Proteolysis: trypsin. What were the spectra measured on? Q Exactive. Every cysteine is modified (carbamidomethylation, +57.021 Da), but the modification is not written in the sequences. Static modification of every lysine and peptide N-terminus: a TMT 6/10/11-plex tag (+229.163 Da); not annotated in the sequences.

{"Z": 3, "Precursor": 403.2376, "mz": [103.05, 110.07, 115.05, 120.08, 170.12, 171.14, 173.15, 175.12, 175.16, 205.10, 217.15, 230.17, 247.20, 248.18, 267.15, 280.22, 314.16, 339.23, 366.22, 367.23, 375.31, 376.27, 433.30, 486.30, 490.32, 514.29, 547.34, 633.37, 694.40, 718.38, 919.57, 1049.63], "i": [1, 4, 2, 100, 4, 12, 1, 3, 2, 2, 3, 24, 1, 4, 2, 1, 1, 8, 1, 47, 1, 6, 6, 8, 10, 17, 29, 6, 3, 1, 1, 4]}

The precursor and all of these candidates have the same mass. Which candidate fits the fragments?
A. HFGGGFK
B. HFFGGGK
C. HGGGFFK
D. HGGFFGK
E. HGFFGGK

B, namely HFFGGGK.

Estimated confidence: 99%
Labelled peaks: 376.27 is y1 | 433.30 is y2 | 217.15 is y2++ | 490.32 is y3 | 547.34 is y4 | 694.40 is y5 | 367.23 is b1 | 514.29 is b2 | 718.38 is b4 | 339.23 is a1 | 486.30 is a2 | 633.37 is a3 | 115.05 is int GG | 205.10 is int FG | 110.07 is immonium H | 120.08 is immonium F | 230.17 is whole tag